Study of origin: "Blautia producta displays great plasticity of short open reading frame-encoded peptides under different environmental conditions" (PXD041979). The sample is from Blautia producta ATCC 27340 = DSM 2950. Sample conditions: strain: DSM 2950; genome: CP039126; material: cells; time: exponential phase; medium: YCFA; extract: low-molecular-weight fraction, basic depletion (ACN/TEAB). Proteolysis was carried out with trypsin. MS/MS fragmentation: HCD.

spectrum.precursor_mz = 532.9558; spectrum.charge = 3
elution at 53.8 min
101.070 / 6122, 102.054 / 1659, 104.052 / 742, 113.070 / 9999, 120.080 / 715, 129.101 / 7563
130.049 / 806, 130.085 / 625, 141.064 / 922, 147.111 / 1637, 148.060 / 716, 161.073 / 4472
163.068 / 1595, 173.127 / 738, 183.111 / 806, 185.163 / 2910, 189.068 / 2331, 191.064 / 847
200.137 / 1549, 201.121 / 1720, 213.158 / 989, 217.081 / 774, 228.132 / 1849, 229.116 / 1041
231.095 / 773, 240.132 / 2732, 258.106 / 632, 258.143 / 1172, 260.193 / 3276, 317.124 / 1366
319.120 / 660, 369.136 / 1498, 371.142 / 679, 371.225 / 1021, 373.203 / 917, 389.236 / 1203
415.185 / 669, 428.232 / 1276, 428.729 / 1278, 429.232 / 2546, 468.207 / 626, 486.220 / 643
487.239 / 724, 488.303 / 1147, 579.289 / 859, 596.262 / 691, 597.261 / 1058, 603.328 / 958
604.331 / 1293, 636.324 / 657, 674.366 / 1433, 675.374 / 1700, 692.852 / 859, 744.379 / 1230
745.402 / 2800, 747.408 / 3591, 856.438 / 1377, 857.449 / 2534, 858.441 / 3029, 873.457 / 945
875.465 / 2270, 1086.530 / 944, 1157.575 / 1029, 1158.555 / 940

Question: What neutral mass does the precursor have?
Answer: Multiplying (m/z − 1.00728) by 3 gives a neutral mass of 1595.846 Da.

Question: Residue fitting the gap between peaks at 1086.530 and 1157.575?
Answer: With a residue mass of 71.037, alanine (A) matches the gap of 71.045.

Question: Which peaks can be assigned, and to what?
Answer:
102.054,immonium E
129.101,y1-H2O
130.085,y1-NH3
147.111,y1
185.163,a2
213.158,b2
258.143,y2-H2O
373.203,y3
429.232,y7^2+
579.289,y10^2+
692.852,y12^2+
744.379,y6
1086.530,y9
1157.575,y10

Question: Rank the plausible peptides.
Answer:
#1 VLNLANDIEKNPEK (99%)

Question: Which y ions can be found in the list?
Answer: y1, y3, y6, y7, y9, y10 and y12.

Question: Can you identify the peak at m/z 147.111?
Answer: m/z: 147.111 | Ion: y1 | Description: the last residue (K), charge 1+

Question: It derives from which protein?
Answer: Aspartate carbamoyltransferase (pyrB, A0ABX6J1Z5), residues 18 to 31.